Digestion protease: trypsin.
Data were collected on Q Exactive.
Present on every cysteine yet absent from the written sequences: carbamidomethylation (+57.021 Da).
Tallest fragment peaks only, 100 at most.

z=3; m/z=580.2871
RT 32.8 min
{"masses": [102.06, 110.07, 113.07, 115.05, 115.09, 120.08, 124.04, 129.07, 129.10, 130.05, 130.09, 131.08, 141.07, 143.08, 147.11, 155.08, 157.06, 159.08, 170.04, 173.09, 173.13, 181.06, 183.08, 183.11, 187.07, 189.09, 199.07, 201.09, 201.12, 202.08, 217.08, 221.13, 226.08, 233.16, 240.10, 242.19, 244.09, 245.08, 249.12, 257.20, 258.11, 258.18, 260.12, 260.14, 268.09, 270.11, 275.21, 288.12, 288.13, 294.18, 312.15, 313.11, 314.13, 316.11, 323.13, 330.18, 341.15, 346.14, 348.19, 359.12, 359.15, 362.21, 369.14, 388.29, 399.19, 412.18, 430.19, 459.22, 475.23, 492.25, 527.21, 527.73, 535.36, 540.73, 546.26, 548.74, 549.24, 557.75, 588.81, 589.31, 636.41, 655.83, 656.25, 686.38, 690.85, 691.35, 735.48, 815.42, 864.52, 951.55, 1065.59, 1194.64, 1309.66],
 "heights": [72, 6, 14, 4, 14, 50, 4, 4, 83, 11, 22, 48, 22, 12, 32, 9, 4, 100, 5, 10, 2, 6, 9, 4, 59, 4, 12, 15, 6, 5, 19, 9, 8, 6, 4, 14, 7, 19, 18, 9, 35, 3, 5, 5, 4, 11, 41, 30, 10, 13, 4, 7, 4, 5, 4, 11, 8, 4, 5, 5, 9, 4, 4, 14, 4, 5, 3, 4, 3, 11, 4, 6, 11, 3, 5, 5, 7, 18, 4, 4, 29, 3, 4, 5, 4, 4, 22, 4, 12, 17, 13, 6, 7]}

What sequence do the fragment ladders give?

The 3+ precursor ion, m/z 580.2871, has neutral mass 1737.839 Da.

y ladder (C-terminus first), start = water + proton (19.018):
y1 147.11: +128.09 = K
y2 275.21: +128.10 = K
y3 388.29: +113.08 = L/I
y4 535.36: +147.07 = F
y5 636.41: +101.05 = T
y6 735.48: +99.07 = V
y7 864.52: +129.04 = E
y8 951.55: +87.03 = S
y9 1065.59: +114.04 = N
y10 1194.64: +129.05 = E
y11 1309.66: +115.02 = D
MH+ exceeds the last y ion by 429.19, corresponding to a gap of unknown composition

Beginning at a proton (1.007), read the b ions from the N-terminus:
b2 159.08: +158.07 = a gap (could be A + S, or G + T, in either order)
b3 288.12: +129.04 = E
b4 359.15: +71.03 = A
b5 430.19: +71.04 = A

These steps get as far as [gap 158.07]EAADENSEVTFLKK, leaving the gaps open. Mass does not tell L from I, so L stands for either.

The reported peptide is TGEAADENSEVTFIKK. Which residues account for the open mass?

- TG: calculated 158.069, observed 158.07
Its calculated mass is 1737.842 Da, and the precursor gives 1737.839.

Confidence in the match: firm
Fragment matches: 159.08 = b2, 129.10 = y1-H2O, 102.06 = Imm-E, 187.07 = int(GE), 120.08 = Imm-F, 131.08 = a2, 275.21 = y2, 258.11 = int(GEA), 147.11 = y1, 288.12 = b3, 636.41 = y5, 735.48 = y6, 130.09 = y1-NH3, 141.07 = b2-H2O, 217.08 = int(SE), 245.08 = int(DE), 249.12 = int(TF), 951.55 = y8, 201.09 = int(EA), 242.19 = int(IK), 388.29 = y3, 115.09 = int(AA-CO), 1065.59 = y9, 199.07 = int(SE-H2O), 864.52 = y7, 143.08 = int(AA), 535.36 = y4, 270.11 = b3-H2O, 330.18 = int(VTF-H2O), 173.09 = int(EA-CO), 257.20 = y2-H2O, 221.13 = int(TF-CO), 183.08 = int(EA-H2O), 359.15 = b4, 341.15 = b4-H2O, 226.08 = int(EN-H2O), 1309.66 = y11, 244.09 = int(EN), 1194.64 = y10, 201.12 = int(VT), 202.08 = int(NS), 359.12 = int(DEN), 260.12 = a3, 348.19 = int(VTF), 412.18 = b5-H2O, 316.11 = int(ADE), 691.35 = y12 2+ 13C, 656.25 = b7-H2O, 690.85 = y12 2+, 362.21 = int(TFI), 589.31 = y10-NH3 2+, 527.21 = b6-H2O, 189.09 = int(SE-CO), 588.81 = y10-H2O 2+, 183.11 = int(VT-H2O), 240.10 = int(GEA-H2O), 258.18 = y2-NH3, 430.19 = b5, 173.13 = int(VT-CO)